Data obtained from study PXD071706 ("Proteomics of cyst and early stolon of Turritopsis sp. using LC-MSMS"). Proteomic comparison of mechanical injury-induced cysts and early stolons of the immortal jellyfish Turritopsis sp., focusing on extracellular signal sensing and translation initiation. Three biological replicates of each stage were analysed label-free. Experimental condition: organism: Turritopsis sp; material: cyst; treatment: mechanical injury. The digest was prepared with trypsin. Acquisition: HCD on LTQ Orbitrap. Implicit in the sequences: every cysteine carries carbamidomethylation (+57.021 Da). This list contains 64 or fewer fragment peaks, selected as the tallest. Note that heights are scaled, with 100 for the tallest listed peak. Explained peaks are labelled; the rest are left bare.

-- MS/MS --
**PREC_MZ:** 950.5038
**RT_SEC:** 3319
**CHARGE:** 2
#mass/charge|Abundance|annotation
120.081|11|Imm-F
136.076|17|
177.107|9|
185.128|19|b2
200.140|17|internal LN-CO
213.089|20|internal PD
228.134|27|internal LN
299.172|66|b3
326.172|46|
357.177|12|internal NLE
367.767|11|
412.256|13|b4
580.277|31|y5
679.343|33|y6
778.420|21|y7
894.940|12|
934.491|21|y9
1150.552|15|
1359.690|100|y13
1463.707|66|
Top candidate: ALNLEPDNVGVVVFGNDK
Estimated probability: 0.90
Elemental formula: C84H134N22O28
Monoisotopic mass: 1898.9738 Da
Explained intensity: 69%
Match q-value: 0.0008
Measured neutral mass: 1898.993 Da
Cleavage: one end was not made by the enzyme